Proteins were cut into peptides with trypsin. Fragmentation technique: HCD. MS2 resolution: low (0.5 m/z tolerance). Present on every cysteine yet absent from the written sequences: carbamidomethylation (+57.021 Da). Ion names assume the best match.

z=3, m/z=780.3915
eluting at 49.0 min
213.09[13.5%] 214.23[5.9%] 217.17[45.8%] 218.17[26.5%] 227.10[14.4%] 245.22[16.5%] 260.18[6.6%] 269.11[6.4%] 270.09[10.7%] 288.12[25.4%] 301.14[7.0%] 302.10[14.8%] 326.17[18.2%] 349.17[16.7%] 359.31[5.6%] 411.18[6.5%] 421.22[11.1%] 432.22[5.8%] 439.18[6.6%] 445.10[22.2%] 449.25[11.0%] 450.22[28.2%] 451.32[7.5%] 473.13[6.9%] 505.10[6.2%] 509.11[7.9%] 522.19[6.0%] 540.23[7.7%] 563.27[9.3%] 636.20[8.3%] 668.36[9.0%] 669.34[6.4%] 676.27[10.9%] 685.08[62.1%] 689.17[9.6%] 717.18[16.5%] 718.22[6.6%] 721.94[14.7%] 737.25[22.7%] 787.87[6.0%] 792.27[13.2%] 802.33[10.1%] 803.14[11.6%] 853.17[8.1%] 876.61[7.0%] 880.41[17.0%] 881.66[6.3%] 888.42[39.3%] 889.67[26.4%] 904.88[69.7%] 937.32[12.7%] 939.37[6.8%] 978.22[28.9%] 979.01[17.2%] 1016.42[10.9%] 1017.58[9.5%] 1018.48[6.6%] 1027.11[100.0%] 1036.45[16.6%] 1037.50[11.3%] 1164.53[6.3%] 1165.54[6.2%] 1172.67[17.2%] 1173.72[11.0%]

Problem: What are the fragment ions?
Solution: y16²⁺ 904.88 | y18³⁺ 685.08 | y8 888.42 | y17²⁺ 978.22 | y4 450.22 | y2 218.17 | b3 288.12 | y13²⁺ 737.25 | y11 1172.67 | b16-NH3²⁺ or b16-H2O²⁺ 880.41 | y3 349.17 | y11 iso1 1173.72 | y6 676.27 | b3-H2O 270.09 | y14²⁺ 802.33 | y5 563.27 | y12²⁺ 668.36 | y4 iso1 451.32 | a3 260.18 | y4-H2O 432.22

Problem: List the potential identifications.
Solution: TGEPFGFMHYGVKPDIITMAK, probability 0.99

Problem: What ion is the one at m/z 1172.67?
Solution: The peak at m/z 1172.67 is y11: the last 11 residues (GVKPDIITMAK), charge 1+.

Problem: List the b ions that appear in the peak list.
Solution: b3.

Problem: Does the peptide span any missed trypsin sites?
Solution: No missed sites.